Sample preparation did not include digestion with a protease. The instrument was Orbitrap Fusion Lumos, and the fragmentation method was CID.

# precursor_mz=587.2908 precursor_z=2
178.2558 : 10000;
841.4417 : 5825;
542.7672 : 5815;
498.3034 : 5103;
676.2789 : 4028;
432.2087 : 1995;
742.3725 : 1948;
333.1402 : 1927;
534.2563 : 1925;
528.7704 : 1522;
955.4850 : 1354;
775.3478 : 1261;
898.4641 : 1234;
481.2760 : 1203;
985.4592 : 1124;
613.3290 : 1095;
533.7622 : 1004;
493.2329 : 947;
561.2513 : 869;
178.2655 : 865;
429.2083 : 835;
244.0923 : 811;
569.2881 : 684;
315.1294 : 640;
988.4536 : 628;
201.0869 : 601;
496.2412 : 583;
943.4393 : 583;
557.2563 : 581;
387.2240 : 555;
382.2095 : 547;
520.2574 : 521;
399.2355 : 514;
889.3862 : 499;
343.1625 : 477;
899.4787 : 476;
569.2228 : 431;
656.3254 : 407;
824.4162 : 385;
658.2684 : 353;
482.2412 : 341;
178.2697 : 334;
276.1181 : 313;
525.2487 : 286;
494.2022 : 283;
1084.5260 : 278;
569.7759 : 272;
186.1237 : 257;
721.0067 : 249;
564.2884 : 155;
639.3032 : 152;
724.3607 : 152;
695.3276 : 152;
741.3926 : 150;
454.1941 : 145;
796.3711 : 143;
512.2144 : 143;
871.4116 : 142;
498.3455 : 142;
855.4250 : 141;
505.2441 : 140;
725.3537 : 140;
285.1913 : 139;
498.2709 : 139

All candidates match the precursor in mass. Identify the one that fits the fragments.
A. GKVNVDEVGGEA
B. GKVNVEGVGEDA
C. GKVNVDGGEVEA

(A)

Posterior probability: 0.99
Fragment matches: 276.12 (y3) | 333.14 (y4) | 432.21 (y5) | 561.25 (y6) | 676.28 (y7) | 775.35 (y8) | 889.39 (y9) | 988.45 (y10) | 186.12 (b2) | 285.19 (b3) | 399.24 (b4) | 498.30 (b5) | 613.33 (b6) | 742.37 (b7) | 841.44 (b8) | 898.46 (b9) | 955.49 (b10) | 1084.53 (b11) | 542.77 (b11^2) | 201.09 (y2-18) | 315.13 (y4-18) | 658.27 (y7-18) | 382.21 (b4-17) | 481.28 (b5-17) | 724.36 (b7-18) | 824.42 (b8-17) | 533.76 (b11-18^2) | 534.26 (b11-17^2) | 244.09 (int. GGE) | 343.16 (int. EVGG)